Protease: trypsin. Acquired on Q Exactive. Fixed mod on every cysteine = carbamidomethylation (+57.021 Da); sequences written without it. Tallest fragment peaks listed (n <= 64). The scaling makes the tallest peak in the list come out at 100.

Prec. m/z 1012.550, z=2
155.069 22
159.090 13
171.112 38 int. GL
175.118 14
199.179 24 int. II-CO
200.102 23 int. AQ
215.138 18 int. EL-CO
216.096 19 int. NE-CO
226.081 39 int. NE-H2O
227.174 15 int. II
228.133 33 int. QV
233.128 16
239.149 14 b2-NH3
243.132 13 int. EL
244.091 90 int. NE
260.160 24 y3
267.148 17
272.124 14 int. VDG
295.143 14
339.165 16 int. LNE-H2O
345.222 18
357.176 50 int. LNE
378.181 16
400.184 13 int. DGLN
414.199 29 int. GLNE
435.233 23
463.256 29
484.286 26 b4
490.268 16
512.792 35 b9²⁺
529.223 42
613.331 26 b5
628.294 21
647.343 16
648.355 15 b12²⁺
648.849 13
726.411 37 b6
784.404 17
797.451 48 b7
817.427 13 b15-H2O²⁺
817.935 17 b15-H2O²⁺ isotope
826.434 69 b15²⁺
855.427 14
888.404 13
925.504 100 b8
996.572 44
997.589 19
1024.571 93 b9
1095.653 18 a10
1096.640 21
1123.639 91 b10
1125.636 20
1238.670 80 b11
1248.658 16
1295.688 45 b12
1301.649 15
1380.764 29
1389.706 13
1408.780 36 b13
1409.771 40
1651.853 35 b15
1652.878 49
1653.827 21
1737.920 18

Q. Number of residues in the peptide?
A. 19 amino acid residues.

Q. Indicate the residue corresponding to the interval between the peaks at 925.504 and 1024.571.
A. Spacing 99.067 -> valine (V), residue mass 99.068.

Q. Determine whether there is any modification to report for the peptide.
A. Modifications to report: none.

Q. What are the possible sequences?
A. VRVEELAQVVDGLNEIIGA
Estimated confidence: 0.99

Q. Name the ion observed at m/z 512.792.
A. m/z 512.792 = b9²⁺; the first 9 residues (VRVEELAQV), charge 2+.

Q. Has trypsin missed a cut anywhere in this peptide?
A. The count is 1, after R2.

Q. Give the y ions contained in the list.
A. y3.

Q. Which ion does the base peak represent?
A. The peak at m/z 925.504 is b8: the first 8 residues (VRVEELAQ), charge 1+.